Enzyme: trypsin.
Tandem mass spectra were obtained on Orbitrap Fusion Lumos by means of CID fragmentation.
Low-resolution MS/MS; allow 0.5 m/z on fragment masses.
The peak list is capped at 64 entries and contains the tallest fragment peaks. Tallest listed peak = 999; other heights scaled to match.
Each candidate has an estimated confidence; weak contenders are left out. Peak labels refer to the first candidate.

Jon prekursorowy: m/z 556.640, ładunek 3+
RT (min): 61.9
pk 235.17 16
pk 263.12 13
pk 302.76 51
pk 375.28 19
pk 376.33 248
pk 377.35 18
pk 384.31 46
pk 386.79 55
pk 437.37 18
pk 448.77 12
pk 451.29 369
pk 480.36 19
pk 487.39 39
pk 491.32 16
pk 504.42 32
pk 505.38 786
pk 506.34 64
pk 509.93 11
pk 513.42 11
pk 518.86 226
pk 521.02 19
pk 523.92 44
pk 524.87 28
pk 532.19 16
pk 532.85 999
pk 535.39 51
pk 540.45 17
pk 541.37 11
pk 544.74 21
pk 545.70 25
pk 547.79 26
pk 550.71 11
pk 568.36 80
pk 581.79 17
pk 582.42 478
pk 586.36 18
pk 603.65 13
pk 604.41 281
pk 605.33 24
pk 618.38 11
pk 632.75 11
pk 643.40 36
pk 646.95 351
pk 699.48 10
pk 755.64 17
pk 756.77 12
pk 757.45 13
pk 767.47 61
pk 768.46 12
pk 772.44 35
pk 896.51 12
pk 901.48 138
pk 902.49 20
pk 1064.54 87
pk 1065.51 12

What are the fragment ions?
b6 2+	532.85
y2	505.38
b7 2+	582.42
b5 2+	451.29
b8 2+	646.95
y3	604.41
y1	376.33
b5	901.48
b6	1064.54
y2 13C	506.34
y4	767.47
b4 2+	386.79
y3 2+	302.76
y4 2+	384.31
b6-H2O 2+	523.92
y2-H2O	487.39
b3	643.40
b4	772.44
y6-H2O 2+	504.42
y3 13C	605.33
b5 13C	902.49
y1 13C	377.35
y5	896.51
b6 13C	1065.51
y4 13C	768.46

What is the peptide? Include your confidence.
[TMT6plex]-HLYEEYVEK[TMT6plex], probability 99%

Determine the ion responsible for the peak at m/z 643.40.
That peak, m/z 643.40, is b3: the first 3 residues (HLY), charge 1+.

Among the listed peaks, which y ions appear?
y1, y2, y3, y4 and y5.

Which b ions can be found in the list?
b3, b4, b5, b6, b7 and b8.

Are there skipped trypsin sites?
None.